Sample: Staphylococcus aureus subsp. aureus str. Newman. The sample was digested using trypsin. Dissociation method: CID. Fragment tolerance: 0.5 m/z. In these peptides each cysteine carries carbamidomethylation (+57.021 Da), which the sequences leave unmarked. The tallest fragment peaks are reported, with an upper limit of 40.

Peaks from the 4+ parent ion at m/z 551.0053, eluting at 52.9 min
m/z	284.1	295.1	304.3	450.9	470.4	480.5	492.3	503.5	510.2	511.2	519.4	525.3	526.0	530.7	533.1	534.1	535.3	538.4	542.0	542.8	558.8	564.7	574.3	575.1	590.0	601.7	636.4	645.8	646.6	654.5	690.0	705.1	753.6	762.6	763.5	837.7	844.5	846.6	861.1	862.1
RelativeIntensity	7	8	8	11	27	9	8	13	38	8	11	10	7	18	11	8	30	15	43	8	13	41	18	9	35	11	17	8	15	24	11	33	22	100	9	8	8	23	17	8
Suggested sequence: M(+15.99)M(+15.99)SQPADTEEGRIEQYKR
Match probability: 90%
Mods: oxidation on M1 and oxidation on M2
Formula: C89H145N27O34S2
Intensity explained: 49%
Protein: Uncharacterized hydrolase SAV2581 (SAV2581, Q99R57)
Protein positions: 176-193
Protein's organism: Staphylococcus aureus
Observed mass: 2199.992 Da
Peak identities:
  295.1 b2
  304.3 b5^2+
  470.4 y11^3+
  510.2 b4
  511.2 b4 iso1
  525.3 y8^2+
  564.7 y14^3+
  590.0 y9^2+
  654.5 y10^2+
  705.1 y11^2+
  762.6 y12^2+
  846.6 y14^2+